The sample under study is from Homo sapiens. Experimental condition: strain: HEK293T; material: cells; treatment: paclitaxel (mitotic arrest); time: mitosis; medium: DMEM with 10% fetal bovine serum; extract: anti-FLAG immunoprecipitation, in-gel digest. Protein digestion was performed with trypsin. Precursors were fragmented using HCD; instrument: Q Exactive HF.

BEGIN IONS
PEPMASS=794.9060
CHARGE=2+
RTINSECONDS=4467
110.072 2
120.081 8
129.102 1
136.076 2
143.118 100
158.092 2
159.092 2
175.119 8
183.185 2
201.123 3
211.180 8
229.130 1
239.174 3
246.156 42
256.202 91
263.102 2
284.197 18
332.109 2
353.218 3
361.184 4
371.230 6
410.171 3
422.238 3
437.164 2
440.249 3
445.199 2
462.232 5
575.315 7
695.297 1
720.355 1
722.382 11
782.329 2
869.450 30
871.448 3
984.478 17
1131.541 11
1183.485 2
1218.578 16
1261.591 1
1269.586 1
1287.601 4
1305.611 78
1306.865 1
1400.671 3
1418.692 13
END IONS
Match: (cam)-LLSSFDFFLTDAR
Probability correct: 0.80
Other possibilities: something unlisted (prob. 0.20)
Observed mass: 1587.797 Da
Labelled peaks:
120.081	imm(F)
143.118	a1
158.092	y1-NH3
175.119	y1
201.123	int(LS)
229.130	y2-NH3
246.156	y2
256.202	a2
263.102	int(FD)
284.197	b2
353.218	b3-H2O
361.184	y3
371.230	b3
410.171	int(FDF)
437.164	int(SSFD)
440.249	b4-H2O
445.199	y4-NH3
462.232	y4
575.315	y5
720.355	b6
722.382	y6
869.450	y7
984.478	y8
1131.541	y9
1218.578	y10
1287.601	y11-H2O
1305.611	y11
1418.692	y12